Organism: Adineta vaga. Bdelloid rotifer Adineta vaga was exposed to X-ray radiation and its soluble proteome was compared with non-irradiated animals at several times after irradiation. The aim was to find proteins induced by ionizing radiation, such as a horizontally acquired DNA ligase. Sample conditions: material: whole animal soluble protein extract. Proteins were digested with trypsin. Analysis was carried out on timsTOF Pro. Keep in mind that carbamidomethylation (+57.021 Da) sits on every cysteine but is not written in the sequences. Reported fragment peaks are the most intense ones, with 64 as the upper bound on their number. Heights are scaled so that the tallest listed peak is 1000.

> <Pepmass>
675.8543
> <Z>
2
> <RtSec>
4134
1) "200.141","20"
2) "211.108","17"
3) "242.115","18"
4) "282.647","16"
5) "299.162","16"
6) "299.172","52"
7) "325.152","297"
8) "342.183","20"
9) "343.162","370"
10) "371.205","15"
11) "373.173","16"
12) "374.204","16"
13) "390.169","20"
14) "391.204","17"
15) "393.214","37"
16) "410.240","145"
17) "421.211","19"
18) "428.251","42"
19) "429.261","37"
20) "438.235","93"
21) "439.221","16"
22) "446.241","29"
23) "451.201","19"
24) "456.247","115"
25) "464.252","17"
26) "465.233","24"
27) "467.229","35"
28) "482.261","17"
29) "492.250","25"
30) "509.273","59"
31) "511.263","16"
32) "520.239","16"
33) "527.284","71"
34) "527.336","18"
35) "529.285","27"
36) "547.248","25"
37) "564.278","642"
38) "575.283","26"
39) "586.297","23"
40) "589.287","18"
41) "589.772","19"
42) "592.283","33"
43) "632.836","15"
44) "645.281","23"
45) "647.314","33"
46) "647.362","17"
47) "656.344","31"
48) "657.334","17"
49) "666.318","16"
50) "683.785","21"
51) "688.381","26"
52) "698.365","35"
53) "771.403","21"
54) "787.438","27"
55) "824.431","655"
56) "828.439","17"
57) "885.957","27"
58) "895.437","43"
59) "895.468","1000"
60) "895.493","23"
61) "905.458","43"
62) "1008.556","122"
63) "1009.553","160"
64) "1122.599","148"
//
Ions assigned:
- 467.229: y3
- 564.278: y4
- 824.431: y6
- 895.468: y7
- 1008.556: y8
- 1122.599: y9
- 343.162: b3
- 456.247: b4
- 527.284: b5
- 787.438: b7
- 547.248: y4-17
- 211.108: b2-18
- 325.152: b3-18
- 438.235: b4-18
- 439.221: b4-17
- 509.273: b5-18
- 656.344: b6-18
- 657.334: b6-17
- 428.251: a4
- 299.172: internal NIA
- 390.169: internal PYE
- 446.241: internal NIAF
Proposed peptides: {"EVNIAFLPYER": "99%"}
Chemical formula: C63H95N15O18
Calculated monoisotopic mass: 1349.6980 Da
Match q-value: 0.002
Measured neutral mass: 1349.694 Da
Residues whose order the peaks leave open: E1-V2, F6-L7, Y9-R11